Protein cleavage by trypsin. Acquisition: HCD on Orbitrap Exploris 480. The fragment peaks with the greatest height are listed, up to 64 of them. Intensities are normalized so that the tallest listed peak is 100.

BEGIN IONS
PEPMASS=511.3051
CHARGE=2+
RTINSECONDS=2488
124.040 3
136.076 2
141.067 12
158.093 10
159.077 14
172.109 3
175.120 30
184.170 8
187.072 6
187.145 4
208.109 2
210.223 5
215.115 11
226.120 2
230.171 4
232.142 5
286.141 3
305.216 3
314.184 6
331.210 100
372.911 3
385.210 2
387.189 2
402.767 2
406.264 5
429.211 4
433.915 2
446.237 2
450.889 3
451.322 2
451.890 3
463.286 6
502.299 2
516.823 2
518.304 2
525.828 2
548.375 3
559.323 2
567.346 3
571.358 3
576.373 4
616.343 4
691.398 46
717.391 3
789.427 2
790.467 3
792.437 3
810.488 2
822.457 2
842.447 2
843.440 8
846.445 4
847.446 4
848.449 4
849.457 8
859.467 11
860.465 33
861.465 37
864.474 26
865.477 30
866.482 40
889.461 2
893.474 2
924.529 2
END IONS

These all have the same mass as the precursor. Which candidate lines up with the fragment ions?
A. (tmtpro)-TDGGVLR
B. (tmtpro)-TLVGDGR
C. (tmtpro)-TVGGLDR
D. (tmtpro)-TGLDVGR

Result: D, (tmtpro)-TGLDVGR.

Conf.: secure, 99%
Marked peaks:
y1-NH3 158.093
y1 175.120
y2-NH3 215.115
y2 232.142
internal-GLD 286.141
intact tag 305.216
y3-NH3 314.184
y3 331.210
internal-GLDV 385.210
b1 406.264
y4-NH3 429.211
y4 446.237
b2 463.286
precursor-H2O++ 502.299
a3 548.375
y5 559.323
b3 576.373
y6 616.343
b4 691.398
b5 790.467